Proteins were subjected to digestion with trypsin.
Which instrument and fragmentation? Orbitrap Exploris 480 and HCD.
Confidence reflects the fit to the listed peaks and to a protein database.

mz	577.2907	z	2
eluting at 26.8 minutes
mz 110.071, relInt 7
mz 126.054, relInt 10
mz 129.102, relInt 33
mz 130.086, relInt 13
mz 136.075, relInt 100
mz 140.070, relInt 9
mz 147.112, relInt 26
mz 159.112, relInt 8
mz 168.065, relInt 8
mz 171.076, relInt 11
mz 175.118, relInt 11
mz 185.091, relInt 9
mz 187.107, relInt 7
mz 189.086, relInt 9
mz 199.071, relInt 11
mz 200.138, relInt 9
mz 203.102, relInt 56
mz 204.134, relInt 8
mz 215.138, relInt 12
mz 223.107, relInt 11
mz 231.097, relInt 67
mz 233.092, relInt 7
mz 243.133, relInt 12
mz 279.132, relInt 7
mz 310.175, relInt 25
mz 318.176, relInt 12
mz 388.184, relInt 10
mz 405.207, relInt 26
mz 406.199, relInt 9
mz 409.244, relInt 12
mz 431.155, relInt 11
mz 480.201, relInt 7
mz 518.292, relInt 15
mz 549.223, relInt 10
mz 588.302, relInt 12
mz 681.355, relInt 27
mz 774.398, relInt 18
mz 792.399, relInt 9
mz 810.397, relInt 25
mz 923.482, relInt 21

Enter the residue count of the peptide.
It has 10 residues.

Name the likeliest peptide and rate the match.
TEIEYLSNGK
How sure: very strong
Also possible: none found

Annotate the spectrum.
ion	m/z
y1-H2O	129.10
y1-NH3	130.09
imm Y	136.08
y1	147.11
y2-NH3	187.11
a2	203.10
y2	204.13
int. EI-CO	215.14
b2	231.10
int. EI	243.13
y3	318.18
y4-NH3	388.18
y4	405.21
int. IEY	406.20
y5	518.29
y6	681.36
y7	810.40
y8	923.48

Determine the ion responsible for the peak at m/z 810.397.
The peak at m/z 810.397 is y7: the last 7 residues (EYLSNGK), charge 1+.

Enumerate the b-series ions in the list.
b2.

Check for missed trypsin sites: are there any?
No site was missed.